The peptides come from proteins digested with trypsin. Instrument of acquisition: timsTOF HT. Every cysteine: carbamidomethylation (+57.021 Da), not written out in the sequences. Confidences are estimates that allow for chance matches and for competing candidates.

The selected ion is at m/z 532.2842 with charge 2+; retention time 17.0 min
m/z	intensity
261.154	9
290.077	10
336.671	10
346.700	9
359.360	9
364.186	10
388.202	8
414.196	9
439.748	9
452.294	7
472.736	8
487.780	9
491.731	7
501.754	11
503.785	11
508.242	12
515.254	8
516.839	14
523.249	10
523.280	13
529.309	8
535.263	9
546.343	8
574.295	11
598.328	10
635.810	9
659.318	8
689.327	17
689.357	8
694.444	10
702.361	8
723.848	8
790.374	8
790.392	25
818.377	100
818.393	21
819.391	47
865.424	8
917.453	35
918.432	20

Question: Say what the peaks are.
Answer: 535.263 (y4), 529.309 (b5), 689.327 (b6 +C), 818.377 (b7 +E), 917.453 (b8 +V), 790.392 (a7), 523.280 (prec-H2O^2)

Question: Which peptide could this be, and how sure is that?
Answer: {"RGITTCEVK": "very likely"}

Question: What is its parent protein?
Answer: Imidazolonepropionase (NEF87_001146, A0ABY6HMX3), residues 148 to 156.

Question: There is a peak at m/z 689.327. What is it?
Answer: The identity of the m/z 689.327 peak is b6: the first 6 residues (RGITTC), charge 1+.

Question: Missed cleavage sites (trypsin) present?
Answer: 1, located after R1.